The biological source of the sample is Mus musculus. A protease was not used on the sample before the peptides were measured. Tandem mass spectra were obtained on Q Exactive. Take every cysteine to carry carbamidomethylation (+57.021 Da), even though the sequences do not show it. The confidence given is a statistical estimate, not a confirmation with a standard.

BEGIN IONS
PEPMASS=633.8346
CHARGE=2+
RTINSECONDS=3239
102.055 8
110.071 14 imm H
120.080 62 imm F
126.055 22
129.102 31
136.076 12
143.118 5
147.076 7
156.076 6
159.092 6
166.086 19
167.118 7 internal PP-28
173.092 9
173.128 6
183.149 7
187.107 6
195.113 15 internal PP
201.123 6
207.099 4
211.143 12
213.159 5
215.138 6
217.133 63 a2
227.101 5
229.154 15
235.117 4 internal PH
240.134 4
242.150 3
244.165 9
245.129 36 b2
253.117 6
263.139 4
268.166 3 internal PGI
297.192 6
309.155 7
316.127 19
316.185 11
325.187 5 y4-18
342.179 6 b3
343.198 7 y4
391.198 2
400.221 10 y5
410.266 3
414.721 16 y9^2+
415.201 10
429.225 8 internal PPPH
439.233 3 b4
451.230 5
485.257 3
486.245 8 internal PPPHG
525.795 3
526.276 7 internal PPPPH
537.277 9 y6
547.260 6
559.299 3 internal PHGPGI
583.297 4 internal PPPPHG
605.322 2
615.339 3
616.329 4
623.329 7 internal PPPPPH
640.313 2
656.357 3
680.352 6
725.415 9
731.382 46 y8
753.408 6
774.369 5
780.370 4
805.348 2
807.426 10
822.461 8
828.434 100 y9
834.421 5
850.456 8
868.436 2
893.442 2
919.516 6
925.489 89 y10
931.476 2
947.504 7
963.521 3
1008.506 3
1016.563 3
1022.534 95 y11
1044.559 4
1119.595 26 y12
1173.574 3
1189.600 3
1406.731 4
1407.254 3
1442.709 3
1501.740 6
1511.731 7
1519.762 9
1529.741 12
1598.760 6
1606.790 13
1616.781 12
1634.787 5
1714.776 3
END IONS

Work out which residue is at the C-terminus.
Glycine, G.

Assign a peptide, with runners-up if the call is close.
FPPPPPPHGPGIG
Certainty: very high, 99%
Not ruled out: nothing close

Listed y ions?
y4, y5, y6, y8, y9, y10, y11 and y12.